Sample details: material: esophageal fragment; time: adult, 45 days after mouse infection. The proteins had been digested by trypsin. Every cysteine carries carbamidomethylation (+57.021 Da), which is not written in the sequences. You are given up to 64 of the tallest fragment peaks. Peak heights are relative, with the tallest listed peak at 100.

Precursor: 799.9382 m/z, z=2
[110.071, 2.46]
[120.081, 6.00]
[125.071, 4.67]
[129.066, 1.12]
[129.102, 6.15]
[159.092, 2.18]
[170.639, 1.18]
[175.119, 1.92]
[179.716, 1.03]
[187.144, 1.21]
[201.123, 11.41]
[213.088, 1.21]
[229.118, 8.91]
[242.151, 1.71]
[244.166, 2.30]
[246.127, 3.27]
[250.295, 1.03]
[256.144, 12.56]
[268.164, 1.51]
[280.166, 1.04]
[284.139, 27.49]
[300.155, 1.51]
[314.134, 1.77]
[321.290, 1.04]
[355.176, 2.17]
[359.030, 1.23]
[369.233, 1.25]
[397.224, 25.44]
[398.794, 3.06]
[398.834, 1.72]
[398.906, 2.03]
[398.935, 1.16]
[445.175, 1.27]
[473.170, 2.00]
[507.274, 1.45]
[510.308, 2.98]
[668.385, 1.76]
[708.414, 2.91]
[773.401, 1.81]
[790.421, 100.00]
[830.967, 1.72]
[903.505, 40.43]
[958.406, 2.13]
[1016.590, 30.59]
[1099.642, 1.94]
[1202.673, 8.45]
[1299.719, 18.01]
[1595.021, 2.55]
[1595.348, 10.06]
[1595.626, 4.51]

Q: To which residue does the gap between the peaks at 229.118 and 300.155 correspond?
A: Observed difference: 71.037. Matching residue: alanine (A). Residue mass: 71.037.

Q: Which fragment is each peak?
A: y(7) = 790.421 | y(8) = 903.505 | y(9) = 1016.590 | internal PW = 284.139 | internal PWL = 397.224 | y(11) = 1299.719 | internal PW-CO = 256.144 | a(2) = 201.123 | b(2) = 229.118 | y(10) = 1202.673 | immonium F = 120.081 | internal PWLL = 510.308 | immonium W = 159.092 | internal APW = 355.176 | y(1) = 175.119 | y(7)-NH3 = 773.401 | b(3) = 300.155

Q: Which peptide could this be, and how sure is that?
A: DIAPWLLPSVAFNR, firm

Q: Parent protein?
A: Protein EFR3 homolog B (A0A5K4F086), residues 616 to 629.

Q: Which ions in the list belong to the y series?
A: y1, y7, y8, y9, y10 and y11.